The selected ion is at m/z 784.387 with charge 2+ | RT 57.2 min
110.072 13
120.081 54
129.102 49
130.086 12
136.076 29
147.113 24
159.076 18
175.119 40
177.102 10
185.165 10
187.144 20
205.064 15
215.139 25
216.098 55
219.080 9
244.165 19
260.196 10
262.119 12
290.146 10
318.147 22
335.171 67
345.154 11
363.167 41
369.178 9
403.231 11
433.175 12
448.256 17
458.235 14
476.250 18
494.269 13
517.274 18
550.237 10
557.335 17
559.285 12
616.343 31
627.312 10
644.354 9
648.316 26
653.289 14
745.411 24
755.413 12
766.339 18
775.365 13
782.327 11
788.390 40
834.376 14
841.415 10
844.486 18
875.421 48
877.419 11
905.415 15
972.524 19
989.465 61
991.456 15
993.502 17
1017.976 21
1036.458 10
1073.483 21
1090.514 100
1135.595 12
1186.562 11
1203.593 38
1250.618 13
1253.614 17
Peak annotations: 147.113 y1 +K; 260.196 y2 +L; 557.335 y5 +PAE; 644.354 y6 +S; 745.411 y7 +T; 844.486 y8 +V; 972.524 y9 +Q; 1135.595 y10 +Y; 1250.618 y11 +D; 205.064 b2 +M[Oxidation]G; 318.147 b3 +L; 433.175 b4 +D; 129.102 y1-H2O; 130.086 y1-NH3; 369.178 b4-CH4SO; 136.076 imm Y
Call: M[Oxidation]GLDYQVTSPAELK
Reliability: 99%
PTMs: oxidation on M1 | Chemical formula: C68H110N16O24S | Matched intensity: 21% | Backbone bonds with an ion: 10 of 13 | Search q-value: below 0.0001 | From protein: Enoyl reductase (ER) domain-containing protein (100120535, A0A7M7QYC9) | Residues: 211-224 | Precursor neutral mass: 1566.759 Da | Order not fixed by the main ion series: M1-G2, P10-E12
Another precursor seems to contribute: TGGFLTNSGDVNLDR, charge 2, m/z 783.38; its peaks: 159.076 b2; 175.119 y1; 216.098 b3; 290.146 y2; 363.167 b4; 403.231 y3; 476.250 b5; 517.274 y4; 616.343 y5; 788.390 y7; 875.421 y8; 989.465 y9; 1090.514 y10; 1203.593 y11

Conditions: The sample comes from Nasonia vitripennis. The digesting enzyme was trypsin. The instrument in this experiment was Q Exactive HF.